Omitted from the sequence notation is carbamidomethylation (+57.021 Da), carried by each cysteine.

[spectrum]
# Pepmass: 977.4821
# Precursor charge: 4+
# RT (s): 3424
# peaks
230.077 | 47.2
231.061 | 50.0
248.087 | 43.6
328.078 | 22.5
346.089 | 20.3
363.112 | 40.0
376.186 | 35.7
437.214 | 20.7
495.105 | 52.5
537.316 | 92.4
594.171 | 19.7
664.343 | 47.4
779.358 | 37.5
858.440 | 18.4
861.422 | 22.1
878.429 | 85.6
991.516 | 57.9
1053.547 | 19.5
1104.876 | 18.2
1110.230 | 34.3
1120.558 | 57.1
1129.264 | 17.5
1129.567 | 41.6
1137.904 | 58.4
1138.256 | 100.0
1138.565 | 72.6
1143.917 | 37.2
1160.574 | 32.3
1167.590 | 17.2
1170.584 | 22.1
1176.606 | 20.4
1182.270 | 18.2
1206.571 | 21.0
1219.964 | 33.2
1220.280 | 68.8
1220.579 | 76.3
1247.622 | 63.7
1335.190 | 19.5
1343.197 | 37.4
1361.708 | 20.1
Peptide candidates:
#1 [-17.0265]-QERVTKDHVFWSVSGVDADPDLVHVEAQDLGGDFR | 0.60
#2 none of these | 0.40
Measured neutral mass: 3905.899 Da
Assigned peaks: y3+ (437.214), y6+ (664.343), y7+ (779.358), b15-H2O++ (861.422), y32++++ (878.429), b31+++ (1138.565), y11+ (1206.571)

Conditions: Sample species: Homo sapiens. Method used for fragmentation: HCD.